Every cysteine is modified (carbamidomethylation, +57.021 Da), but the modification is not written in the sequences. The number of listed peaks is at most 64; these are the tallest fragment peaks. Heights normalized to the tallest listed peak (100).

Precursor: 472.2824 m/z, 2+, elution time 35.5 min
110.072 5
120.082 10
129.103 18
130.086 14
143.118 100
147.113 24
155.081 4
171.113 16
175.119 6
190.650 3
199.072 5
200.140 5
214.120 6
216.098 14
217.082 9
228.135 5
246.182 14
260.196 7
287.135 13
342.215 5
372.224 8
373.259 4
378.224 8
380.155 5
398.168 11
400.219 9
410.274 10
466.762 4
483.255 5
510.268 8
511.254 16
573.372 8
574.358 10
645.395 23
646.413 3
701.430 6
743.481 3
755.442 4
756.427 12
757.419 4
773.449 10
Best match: GLQATNIVK, 98%
Molecular formula: C41H74N12O13
Calculated monoisotopic mass: 942.5498 Da
Precursor mass error: +0.4 ppm
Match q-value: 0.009
Species: Enterococcus faecalis
Measured neutral mass: 942.550 Da
Order taken from the database: G1-L2, T5-I7
Peak labels: 129.10 [y1-H2O] | 130.09 [y1-NH3] | 143.12 [a2] | 147.11 [y1] | 171.11 [b2] | 200.14 [int NI-CO] | 216.10 [int TN] | 228.14 [int NI] | 246.18 [y2] | 287.14 [int ATN] | 378.22 [y7-H2O^2] | 400.22 [int ATNI] | 574.36 [y5] | 645.40 [y6] | 755.44 [y7-H2O] | 756.43 [y7-NH3] | 773.45 [y7]

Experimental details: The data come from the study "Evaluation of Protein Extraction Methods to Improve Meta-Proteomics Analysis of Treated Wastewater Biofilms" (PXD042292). Digested with trypsin. Acquisition instrument: Q Exactive HF.